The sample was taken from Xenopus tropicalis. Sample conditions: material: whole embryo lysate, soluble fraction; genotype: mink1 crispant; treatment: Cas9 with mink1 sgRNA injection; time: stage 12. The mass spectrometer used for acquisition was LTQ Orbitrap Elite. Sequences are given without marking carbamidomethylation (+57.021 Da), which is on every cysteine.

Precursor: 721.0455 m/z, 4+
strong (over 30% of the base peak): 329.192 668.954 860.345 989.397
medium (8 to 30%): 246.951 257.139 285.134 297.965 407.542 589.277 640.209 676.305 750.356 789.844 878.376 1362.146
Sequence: none found
Precursor neutral mass: 2880.153 Da